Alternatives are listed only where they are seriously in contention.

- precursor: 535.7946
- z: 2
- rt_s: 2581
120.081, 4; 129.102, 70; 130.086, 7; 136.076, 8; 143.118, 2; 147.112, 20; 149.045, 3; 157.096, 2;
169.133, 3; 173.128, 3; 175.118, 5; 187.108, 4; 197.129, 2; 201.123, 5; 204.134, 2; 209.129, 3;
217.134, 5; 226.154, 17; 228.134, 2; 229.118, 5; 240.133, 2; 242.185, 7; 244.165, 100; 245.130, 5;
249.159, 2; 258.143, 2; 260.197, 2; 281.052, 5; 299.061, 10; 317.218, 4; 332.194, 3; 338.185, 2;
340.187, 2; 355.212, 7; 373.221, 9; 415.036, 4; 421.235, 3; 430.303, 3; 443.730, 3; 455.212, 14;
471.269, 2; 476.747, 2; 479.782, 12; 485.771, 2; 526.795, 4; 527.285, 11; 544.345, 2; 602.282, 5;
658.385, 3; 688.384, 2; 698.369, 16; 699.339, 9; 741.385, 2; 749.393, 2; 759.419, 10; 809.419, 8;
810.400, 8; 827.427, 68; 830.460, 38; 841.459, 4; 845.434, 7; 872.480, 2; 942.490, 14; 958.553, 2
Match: KPFPLEDPK (high)
Mass error: -5.7 ppm
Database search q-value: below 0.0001
Residues whose order the peaks leave open: P4-D7
Matched peaks: {"y2": 244.17, "y1-H2O": 129.10, "b7": 827.43, "y1": 147.11, "b2": 226.15, "y6": 698.37, "y8": 942.49, "internal PLED": 455.21, "parent-NH3^2": 527.29, "b3": 373.22, "b7-NH3": 810.40, "b7-H2O": 809.42, "y7": 845.43, "b3-H2O": 355.21, "y1-NH3": 130.09, "immonium F": 120.08, "parent-H2O^2": 526.80, "b2-NH3": 209.13, "internal PLE": 340.19}
Further peaks fit a co-eluting peptide: LKAAEEIGIK [z=2] - b2 242.19, y2 260.20, y3 317.22, y4 430.30, y6 688.38, y7 759.42, y8 830.46, y9 958.55

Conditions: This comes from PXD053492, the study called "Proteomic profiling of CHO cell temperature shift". The sample was taken from Cricetulus griseus. The sample: strain: CHO-K1 (monoclonal antibody producing); material: cells; medium: SFM-II; treatment: temperature shift to 31 °C. For digestion, trypsin was used. The fragmentation method was HCD, and the measurements were made on Orbitrap Eclipse.